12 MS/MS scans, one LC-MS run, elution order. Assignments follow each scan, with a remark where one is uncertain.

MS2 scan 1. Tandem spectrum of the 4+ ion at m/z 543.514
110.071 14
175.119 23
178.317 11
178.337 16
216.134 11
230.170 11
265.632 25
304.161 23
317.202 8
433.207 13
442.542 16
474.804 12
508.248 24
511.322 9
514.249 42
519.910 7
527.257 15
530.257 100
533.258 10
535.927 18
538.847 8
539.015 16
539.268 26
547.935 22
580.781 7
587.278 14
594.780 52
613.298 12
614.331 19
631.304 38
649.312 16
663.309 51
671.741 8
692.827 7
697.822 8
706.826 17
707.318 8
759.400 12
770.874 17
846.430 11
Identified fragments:
* 175.119 = y1 +R
* 304.161 = y2 +E
* 433.207 = y3 +E
* 530.257 = y4 +P
* 265.632 = y4^2
* 631.304 = y5 +T
* 770.874 = b11^2
* 514.249 = b11^3
* 547.935 = b12^3 +T
* 613.298 = y5-18
* 539.015 = p-18^4
* 110.071 = H immonium
* 230.170 = cleaved tag
* 539.268 = p-18^4+i
Best hit: SPAEC[+57.0215]REEHSK[+229.1629]TPEER
Confidence: highly likely
Alternative assignments: none close
Elemental formula: C85[13C]4H144N27[15N]O33S
Bond coverage: 5 of 15
Protein: 182 kDa tankyrase-1-binding protein (TNKS1BP1, Q9C0C2)

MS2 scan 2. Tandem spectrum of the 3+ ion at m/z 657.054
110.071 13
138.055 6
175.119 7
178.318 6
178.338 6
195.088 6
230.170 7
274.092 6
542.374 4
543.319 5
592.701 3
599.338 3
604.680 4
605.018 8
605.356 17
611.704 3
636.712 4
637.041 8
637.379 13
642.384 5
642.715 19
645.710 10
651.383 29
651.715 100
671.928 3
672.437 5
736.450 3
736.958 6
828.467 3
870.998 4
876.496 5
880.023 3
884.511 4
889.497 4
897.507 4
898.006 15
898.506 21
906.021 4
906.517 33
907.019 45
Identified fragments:
* 175.119 = y1 +R
* 542.374 = y5^2
* 671.928 = y8^2 +GTT
* 736.450 = y9^2 +E
* 195.088 = b2 +HG
* 898.006 = b12^2
* 889.497 = b12-17^2
* 651.383 = p-17^3
* 110.071 = H immonium
* 230.170 = cleaved tag
* 736.958 = y9^2+i
* 898.506 = b12^2+i
Best hit: HGFREGTTPK[+229.1629]PK[+229.1629]R
Confidence: more likely than not
Alternative assignments: none close

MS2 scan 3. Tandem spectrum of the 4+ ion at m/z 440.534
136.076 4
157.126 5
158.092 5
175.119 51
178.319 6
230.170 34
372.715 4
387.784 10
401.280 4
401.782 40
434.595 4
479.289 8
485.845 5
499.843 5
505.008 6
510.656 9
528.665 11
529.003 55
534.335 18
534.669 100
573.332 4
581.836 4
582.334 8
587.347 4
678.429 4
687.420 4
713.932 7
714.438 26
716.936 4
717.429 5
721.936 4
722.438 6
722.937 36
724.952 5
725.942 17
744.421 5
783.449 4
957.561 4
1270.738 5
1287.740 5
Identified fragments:
* 175.119 = y1 +R
* 957.561 = y6
* 479.289 = y6^2
* 401.782 = b3^2 +[+229.1629]-KSK[+229.1629]
* 499.843 = b5^2 +PV
* 529.003 = b8^3 +NK[+229.1629]D
* 158.092 = y1-17
* 744.421 = y4-17
* 372.715 = y4-17^2
* 230.170 = cleaved tag
Best hit: [+229.1629]-KSK[+229.1629]PVNK[+229.1629]DR
Confidence: less likely
Alternative assignments: none close

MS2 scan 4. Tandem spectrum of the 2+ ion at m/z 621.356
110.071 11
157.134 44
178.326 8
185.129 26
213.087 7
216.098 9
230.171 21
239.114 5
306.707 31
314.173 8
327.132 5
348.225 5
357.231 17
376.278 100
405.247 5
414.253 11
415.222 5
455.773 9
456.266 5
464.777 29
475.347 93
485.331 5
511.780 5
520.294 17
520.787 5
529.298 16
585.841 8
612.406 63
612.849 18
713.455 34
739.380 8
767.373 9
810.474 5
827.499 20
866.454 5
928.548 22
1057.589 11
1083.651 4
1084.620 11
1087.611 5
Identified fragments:
* 376.278 = y1 +K[+229.1629]
* 475.347 = y2 +V
* 612.406 = y3 +H
* 713.455 = y4 +T
* 357.231 = y4^2
* 827.499 = y5 +N
* 414.253 = y5^2
* 928.548 = y6 +T
* 464.777 = y6^2
* 1057.589 = y7 +E
* 529.298 = y7^2
* 585.841 = y8^2 +L
* 185.129 = b2 +AL
* 314.173 = b3 +E
* 415.222 = b4 +T
* 767.373 = b7 +NTH
* 348.225 = y4-18^2
* 810.474 = y5-17
* 405.247 = y5-18^2
* 455.773 = y6-18^2
* 456.266 = y6-17^2
* 520.294 = y7-18^2
* 520.787 = y7-17^2
* 157.134 = a2
* 739.380 = a7
* 612.849 = p-17^2
* 216.098 = int(TN)
* 239.114 = int(TH)
* 110.071 = H immonium
* 230.171 = cleaved tag
Best hit: ALETNTHVK[+229.1629]
Confidence: almost certain
Alternative assignments: none close
Elemental formula: C51[13C]4H93N14[15N]O17
Bond coverage: 8 of 8

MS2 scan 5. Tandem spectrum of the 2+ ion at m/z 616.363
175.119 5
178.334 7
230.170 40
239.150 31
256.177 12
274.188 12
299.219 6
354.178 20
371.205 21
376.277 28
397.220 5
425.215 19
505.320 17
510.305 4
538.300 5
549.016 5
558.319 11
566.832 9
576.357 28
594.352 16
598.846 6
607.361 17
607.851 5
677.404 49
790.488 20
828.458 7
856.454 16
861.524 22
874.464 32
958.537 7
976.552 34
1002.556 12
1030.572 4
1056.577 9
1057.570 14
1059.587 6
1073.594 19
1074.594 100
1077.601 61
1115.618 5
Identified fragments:
* 376.277 = y1 +K[+229.1629]
* 505.320 = y2 +E
* 576.357 = y3 +A
* 677.404 = y4 +T
* 790.488 = y5 +L
* 861.524 = y6 +A
* 976.552 = y7 +D
* 566.832 = y8^2 +R
* 256.177 = b2 +VR
* 371.205 = b3 +D
* 856.454 = b8
* 958.537 = y7-18
* 1115.618 = y8-17
* 558.319 = y8-17^2
* 239.150 = b2-17
* 354.178 = b3-17
* 425.215 = b4-17
* 538.300 = b5-17
* 828.458 = a8
* 607.361 = p-18^2
* 607.851 = p-17^2
* 230.170 = cleaved tag
Best hit: VRDALTAEK[+229.1629]
Confidence: almost certain
Alternative assignments: none close
Elemental formula: C50[13C]4H95N14[15N]O17
Bond coverage: 8 of 8
Protein: Calcyclin-binding protein (CACYBP, Q9HB71)

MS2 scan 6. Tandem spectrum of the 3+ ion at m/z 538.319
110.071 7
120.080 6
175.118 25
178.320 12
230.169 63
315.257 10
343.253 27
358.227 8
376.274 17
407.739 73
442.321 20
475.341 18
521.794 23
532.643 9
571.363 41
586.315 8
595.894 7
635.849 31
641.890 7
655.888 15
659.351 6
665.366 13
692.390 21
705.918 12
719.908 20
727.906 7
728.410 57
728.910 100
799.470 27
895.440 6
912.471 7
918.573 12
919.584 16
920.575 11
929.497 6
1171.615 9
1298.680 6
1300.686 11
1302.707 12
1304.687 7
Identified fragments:
* 175.118 = y1 +R
* 407.739 = y5^2
* 929.497 = y6 +D
* 521.794 = y7^2 +I
* 1171.615 = y8 +E
* 586.315 = y8^2
* 635.849 = y9^2 +V
* 343.253 = b1 +[+229.1629]-L
* 442.321 = b2 +V
* 571.363 = b3 +E
* 799.470 = b5 +ID
* 655.888 = b8^2 +N[-17.0265]GK[+229.1629]
* 912.471 = y6-17
* 315.257 = a1
* 532.643 = p-17^3
* 230.169 = cleaved tag
Best hit: [+229.1629]-LVEIDN[-17.0265]GK[+229.1629]QR
Confidence: more likely than not
Alternative assignments: none close

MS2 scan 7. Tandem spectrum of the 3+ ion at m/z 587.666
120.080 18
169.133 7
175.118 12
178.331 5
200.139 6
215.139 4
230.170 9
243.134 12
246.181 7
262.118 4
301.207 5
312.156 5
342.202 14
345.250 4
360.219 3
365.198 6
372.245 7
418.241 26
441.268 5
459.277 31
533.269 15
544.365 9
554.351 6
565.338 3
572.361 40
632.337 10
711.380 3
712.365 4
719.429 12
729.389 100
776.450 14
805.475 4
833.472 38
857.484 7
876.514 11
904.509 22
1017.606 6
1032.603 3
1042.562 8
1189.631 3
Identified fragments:
* 175.118 = y1 +R
* 418.241 = y4 +TAA
* 533.269 = y5 +D
* 632.337 = y6 +V
* 729.389 = y7 +P
* 365.198 = y7^2
* 1032.603 = b9
* 565.338 = b10^2 +P
* 711.380 = y7-18
* 712.365 = y7-17
* 262.118 = int(FGG)
* 312.156 = int(PVD)
* 120.080 = F immonium
* 230.170 = cleaved tag
Best hit: AASIFGGAK[+229.1629]PVDTAAR
Confidence: highly likely
Alternative assignments: none close
Elemental formula: C75[13C]4H130N21[15N]O23
Bond coverage: 5 of 15
Protein: Eukaryotic translation initiation factor 4B (EIF4B, P23588)

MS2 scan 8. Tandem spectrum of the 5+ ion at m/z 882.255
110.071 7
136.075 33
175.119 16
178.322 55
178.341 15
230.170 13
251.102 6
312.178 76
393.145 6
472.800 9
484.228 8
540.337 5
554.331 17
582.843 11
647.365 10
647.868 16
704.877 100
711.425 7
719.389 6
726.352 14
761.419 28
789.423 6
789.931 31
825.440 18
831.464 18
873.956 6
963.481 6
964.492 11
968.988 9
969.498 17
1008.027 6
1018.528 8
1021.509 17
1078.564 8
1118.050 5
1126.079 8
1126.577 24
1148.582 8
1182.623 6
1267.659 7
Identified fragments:
* 175.119 = y1 +R
* 312.178 = y2 +H
* 484.228 = y4 +GD
* 726.352 = y6 +IE
* 1148.582 = y10
* 831.464 = y13^2 +GK[+229.1629]V
* 968.988 = y15^2 +C[+57.0215]D
* 1018.528 = y16^2 +V
* 1126.079 = y18^2 +SQ
* 1182.623 = y19^2 +L
* 472.800 = b6^2
* 554.331 = b7^2 +Y
* 582.843 = b8^2 +G
* 647.365 = b9^2 +E
* 704.877 = b10^2 +D
* 761.419 = b11^2 +L
* 789.931 = b12^2 +G
* 825.440 = b13^2 +A
* 964.492 = b15^2 +DY
* 1021.509 = b16^2 +N
* 873.956 = b14-18^2
* 110.071 = H immonium
* 136.075 = Y immonium
* 230.170 = cleaved tag
* 647.868 = b9^2+i
* 969.498 = y15^2+i
* 1126.577 = y18^2+i
Best hit: [+229.1629]-AK[+229.1629]TGGAYGEDLGADYNLSQVC[+57.0215]DGK[+229.1629]VSVHVIEGDHR picked at isotope +2
Confidence: almost certain
Alternative assignments: none close
Elemental formula: C181[13C]12H305N50[15N]3O62S
Bond coverage: 19 of 34
Protein: Fatty acid synthase (FASN, P49327)

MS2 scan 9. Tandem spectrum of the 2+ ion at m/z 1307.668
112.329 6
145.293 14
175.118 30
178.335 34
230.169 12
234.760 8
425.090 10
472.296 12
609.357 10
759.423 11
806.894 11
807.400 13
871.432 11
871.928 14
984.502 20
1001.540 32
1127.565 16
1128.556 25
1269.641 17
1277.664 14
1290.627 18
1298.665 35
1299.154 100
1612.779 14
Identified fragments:
* 175.118 = y1 +R
* 759.423 = y6
* 1001.540 = y8 +EI
* 472.296 = b2 +[+229.1629]-EI
* 609.357 = b3 +H
* 1269.641 = b8
* 1612.779 = b11 +VED
* 806.894 = b11^2
* 871.432 = b12^2 +E
* 984.502 = b14^2 +IL
* 1298.665 = p-17^2
* 230.169 = cleaved tag
* 807.400 = b11^2+i
* 871.928 = b12^2+i
Best hit: [+229.1629]-EIHQFNRDVEDEILWVGER picked at isotope +1
Confidence: highly likely
Alternative assignments: none close
Elemental formula: C113[13C]4H178N31[15N]O36
Bond coverage: 8 of 18
Protein: Spectrin beta chain, non-erythrocytic 1 (SPTBN1, Q01082)

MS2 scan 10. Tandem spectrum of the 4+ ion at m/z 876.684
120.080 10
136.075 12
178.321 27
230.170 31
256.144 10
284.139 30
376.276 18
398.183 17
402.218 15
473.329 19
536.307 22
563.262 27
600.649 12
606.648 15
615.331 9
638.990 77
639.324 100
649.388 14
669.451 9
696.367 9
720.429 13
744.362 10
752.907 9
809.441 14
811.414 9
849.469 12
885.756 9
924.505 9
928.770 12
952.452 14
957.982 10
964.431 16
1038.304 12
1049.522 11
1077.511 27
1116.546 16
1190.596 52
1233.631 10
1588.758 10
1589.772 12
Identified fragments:
* 376.276 = y1 +K[+229.1629]
* 536.307 = y2 +C[+57.0215]
* 649.388 = y3 +L
* 720.429 = y4 +A
* 849.469 = y5 +E
* 1588.758 = y11
* 402.218 = b2 +[+229.1629]-GD
* 600.649 = b15^3
* 957.982 = b16^2 +N[+0.9840]
* 638.990 = b16^3
* 744.362 = b19^3 +NMA
* 136.075 = Y immonium
* 230.170 = cleaved tag
* 639.324 = b16^3+i
* 1589.772 = y11+i
Best hit: [+229.1629]-GDAAVRDELMAAVRDN[+0.9840]NMAPYYEALC[+57.0215]K[+229.1629] picked at isotope +1
Confidence: highly likely
Alternative assignments: none close
Elemental formula: C144[13C]8H242N38[15N]2O48S3
Bond coverage: 9 of 26
Protein: 26S proteasome non-ATPase regulatory subunit 6 (PSMD6, Q15008)

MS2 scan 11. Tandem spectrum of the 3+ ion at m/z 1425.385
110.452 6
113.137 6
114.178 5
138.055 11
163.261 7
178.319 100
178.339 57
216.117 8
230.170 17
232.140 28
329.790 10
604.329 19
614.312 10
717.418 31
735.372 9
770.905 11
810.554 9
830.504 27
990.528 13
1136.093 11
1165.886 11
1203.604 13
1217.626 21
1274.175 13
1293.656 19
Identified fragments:
* 232.140 = y2 +GR
* 1293.656 = y21^2
* 604.329 = b3 +[+229.1629]-TC[+57.0215]L
* 717.418 = b4 +L
* 830.504 = b5 +I
* 990.528 = b6 +C[+57.0215]
* 1136.093 = b15^2
* 1217.626 = b16^2 +Y
* 1274.175 = b17^2 +I
* 230.170 = cleaved tag
Best hit: [+229.1629]-TC[+57.0215]LLIC[+57.0215]YTTNAFPK[+229.1629]EYIPTVFDNYSAQSAVDGR picked at isotope +1
Confidence: highly likely
Alternative assignments: none close
Elemental formula: C186[13C]8H296N44[15N]2O58S2
Bond coverage: 9 of 32
Protein: Rho-related GTP-binding protein RhoG (RHOG, P84095)

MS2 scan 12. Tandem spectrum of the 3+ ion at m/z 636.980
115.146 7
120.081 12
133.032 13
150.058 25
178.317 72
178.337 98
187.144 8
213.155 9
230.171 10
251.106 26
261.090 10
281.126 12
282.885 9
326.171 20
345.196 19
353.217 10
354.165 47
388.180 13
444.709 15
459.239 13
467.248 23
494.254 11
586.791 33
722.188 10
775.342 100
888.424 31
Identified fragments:
* 150.058 = y1 +M
* 251.106 = y2 +T
* 345.196 = b1 +[+229.1629]-N[+0.9840]
* 459.239 = b2 +N
* 775.342 = b5 +SND
* 888.424 = b6 +I
* 230.171 = cleaved tag
Best hit: [+229.1629]-N[+0.9840]NSNDIVNAIMELTM
Confidence: highly likely
Alternative assignments: none close
Elemental formula: C76[13C]4H134N19[15N]O29S2
Bond coverage: 6 of 14
Protein: Nascent polypeptide-associated complex subunit alpha (NACA, Q13765)

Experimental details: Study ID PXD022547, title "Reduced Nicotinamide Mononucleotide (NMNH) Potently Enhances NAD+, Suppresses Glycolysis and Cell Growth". Taxonomy: Homo sapiens. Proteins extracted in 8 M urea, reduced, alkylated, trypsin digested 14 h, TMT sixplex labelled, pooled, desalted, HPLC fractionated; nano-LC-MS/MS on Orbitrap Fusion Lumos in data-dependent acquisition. Experimental condition: material: cultured cells. Proteins were proteolysed with trypsin. Precursors were fragmented using HCD; instrument: Orbitrap Fusion Lumos.